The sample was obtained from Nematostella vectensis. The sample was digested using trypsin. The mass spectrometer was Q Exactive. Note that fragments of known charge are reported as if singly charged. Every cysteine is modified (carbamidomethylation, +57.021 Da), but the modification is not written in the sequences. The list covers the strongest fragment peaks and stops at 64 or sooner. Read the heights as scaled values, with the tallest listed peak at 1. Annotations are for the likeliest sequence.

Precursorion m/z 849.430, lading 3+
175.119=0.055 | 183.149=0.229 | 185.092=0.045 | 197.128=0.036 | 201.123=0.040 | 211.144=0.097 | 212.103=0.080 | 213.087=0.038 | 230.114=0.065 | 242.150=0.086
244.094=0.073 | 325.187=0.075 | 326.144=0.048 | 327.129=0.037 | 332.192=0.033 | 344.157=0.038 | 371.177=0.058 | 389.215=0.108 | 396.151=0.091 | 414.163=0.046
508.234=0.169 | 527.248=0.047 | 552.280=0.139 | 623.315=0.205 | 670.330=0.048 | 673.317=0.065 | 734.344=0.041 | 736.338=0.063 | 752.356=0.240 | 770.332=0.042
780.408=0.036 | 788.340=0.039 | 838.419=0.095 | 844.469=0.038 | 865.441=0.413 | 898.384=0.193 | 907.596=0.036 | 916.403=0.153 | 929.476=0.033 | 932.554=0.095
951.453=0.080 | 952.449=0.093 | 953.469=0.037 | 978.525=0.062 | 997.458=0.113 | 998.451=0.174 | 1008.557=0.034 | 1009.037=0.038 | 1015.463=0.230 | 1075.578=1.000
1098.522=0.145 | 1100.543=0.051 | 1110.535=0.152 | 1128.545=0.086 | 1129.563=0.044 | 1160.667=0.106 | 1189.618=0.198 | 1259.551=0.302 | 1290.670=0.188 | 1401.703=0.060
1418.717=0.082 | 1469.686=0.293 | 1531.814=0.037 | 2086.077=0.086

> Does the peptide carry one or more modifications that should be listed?
No.

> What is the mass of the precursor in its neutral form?
2545.268 Da, i.e. (m/z − 1.00728) × 3.

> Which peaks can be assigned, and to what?
y10: 1075.578
y8: 865.441
y7: 752.356
b10: 1015.463
int PI-CO: 183.149
y6: 623.315
y11: 1189.618
b9-H2O: 898.384
y12: 1290.670
b10-NH3: 998.451
b9: 916.403
b11-H2O: 1110.535
y5: 552.280
b10-H2O: 997.458
y4: 389.215
int PI: 211.144
int IQ: 242.150
b11: 1128.545
y13: 1418.717
b2-H2O: 212.103
int NPI: 325.187
int DQ: 244.094
b7: 673.317
b2: 230.114
y9: 978.525
y13-NH3: 1401.703
b4-H2O: 326.144
b6-NH3: 527.248
b5-NH3: 414.163
b8-H2O: 770.332
y7-H2O: 734.344
y2-NH3: 201.123
b8: 788.340
b2-NH3: 213.087
b4: 344.157
y14: 1531.814
b4-NH3: 327.129
y3: 332.192

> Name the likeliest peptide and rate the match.
- QTGGSLEDQVIQTNPILEAYGNAK: secure, 99%

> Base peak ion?
The peak at m/z 1075.578 is y10: the last 10 residues (PILEAYGNAK), charge 1+.

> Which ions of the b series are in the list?
b2, b4, b7, b8, b9, b10 and b11.

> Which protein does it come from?
Uncharacterized protein (NEMVEDRAFT_v1g93924, A7RUG0), residues 207 to 230; number of other genes with the same peptide: 1.

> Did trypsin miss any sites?
Zero.